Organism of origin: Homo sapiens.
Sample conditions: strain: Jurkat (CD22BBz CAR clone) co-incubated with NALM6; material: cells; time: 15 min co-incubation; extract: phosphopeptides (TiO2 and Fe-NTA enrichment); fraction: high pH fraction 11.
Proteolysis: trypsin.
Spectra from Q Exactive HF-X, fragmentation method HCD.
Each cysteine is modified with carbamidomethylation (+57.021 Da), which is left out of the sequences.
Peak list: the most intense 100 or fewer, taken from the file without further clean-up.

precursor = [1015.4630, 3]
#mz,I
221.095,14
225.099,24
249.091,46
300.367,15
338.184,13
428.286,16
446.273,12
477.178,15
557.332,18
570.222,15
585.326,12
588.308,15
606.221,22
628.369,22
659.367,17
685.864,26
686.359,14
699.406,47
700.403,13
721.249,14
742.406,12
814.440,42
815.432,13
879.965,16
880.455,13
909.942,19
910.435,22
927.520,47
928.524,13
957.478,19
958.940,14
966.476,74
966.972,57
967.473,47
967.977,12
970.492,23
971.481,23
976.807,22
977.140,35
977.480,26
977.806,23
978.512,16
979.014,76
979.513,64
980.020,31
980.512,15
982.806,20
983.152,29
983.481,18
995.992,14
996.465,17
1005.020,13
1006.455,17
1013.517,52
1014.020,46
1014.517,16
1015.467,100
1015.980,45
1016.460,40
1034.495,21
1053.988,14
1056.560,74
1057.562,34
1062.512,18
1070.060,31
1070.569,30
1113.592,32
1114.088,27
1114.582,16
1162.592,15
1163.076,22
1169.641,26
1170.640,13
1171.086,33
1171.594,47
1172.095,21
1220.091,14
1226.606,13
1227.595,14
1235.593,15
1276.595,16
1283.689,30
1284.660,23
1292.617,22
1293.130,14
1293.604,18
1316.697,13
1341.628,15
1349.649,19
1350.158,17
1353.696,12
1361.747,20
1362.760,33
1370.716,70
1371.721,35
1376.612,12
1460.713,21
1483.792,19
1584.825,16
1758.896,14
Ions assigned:
428.286: y(3)
557.332: y(4)
628.369: y(5)
699.406: y(6)
814.440: y(7)
927.520: y(8)
1056.560: y(9)
1169.641: y(10)
585.326: y(10) 2+
1283.689: y(11)
1370.716: y(12)
685.864: y(12) 2+
1483.792: y(13)
742.406: y(13) 2+
879.965: y(16) 2+
979.014: y(18) 2+
1062.512: y(19) 2+
1220.091: y(22) 2+
1341.628: y(24) 2+
249.091: b(2)
477.178: b(4)
606.221: b(5)
721.249: b(6)
1353.696: y(12)-NH3
970.492: y(18)-NH3 2+
1013.517: y(19)-H3PO4 2+
1070.060: y(20)-H3PO4 2+
1113.592: y(21)-H3PO4 2+
1171.086: y(22)-H3PO4 2+
1349.649: y(25)-H3PO4 2+
221.095: a(2)
982.806: prec-H3PO4 3+
1015.467: prec 3+
700.403: y(6) 13C
928.524: y(8) 13C
979.513: y(18) 2+ 13C
980.020: y(18) 2+ 13C2
1014.020: y(19)-H3PO4 2+ 13C
1014.517: y(19)-H3PO4 2+ 13C2
1057.562: y(9) 13C
1070.569: y(20)-H3PO4 2+ 13C
1114.088: y(21)-H3PO4 2+ 13C
1114.582: y(21)-H3PO4 2+ 13C2
1170.640: y(10) 13C
1171.594: y(22)-H3PO4 2+ 13C
1172.095: y(22)-H3PO4 2+ 13C2
1350.158: y(25)-H3PO4 2+ 13C
1371.721: y(12) 13C
Call: M[Oxidation]TNNEDSLS[Phospho]PTSSTLSNLELDAAEK[Label:2H(4)]DR[Label:13C(6)], 0.99
Formula: C112[13C]6H193[2H]4N34O55PS
Theoretical neutral mass: 3043.3574 Da
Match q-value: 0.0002
Protein: Myocardin-related transcription factor B (MRTFB, Q9ULH7)
Residues: 535-561
Protein's organism: Homo sapiens
Residues the ladder does not order: M1-T2, S7-L8, P10-T11, S12-T14, K25-R27